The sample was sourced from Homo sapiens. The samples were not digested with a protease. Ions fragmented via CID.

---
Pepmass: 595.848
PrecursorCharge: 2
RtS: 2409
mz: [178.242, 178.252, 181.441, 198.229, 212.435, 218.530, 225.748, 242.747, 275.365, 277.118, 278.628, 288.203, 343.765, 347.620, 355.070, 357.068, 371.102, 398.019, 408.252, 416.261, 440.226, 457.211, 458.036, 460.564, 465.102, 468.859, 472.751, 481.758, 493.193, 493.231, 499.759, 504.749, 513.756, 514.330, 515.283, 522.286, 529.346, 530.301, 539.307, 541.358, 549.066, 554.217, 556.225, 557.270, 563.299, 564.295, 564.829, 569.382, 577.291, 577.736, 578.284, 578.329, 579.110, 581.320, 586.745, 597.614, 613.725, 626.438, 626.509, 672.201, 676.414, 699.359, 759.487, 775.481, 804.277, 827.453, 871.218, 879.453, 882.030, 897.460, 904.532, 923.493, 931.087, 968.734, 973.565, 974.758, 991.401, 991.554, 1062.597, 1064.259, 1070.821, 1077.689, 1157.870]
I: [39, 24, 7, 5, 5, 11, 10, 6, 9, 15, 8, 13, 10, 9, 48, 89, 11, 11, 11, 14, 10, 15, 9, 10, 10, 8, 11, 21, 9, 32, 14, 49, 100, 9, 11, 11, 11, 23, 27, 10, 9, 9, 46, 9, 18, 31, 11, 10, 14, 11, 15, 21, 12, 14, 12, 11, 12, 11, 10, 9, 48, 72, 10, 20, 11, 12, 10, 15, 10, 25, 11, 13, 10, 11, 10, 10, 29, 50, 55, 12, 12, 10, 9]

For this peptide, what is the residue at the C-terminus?
Leucine or isoleucine [L/I].

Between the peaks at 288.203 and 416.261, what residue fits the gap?
The difference is 128.058, which corresponds to glutamine (Q), residue mass 128.059.

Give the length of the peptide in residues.
10 residues long.

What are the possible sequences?
KASEVFLQRL (confidence 99%)

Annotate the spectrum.
288.203 y2, 416.261 y3, 529.346 y4, 676.414 y5, 775.481 y6, 904.532 y7, 991.554 y8, 1062.597 y9, 515.283 b5, 530.301 b9++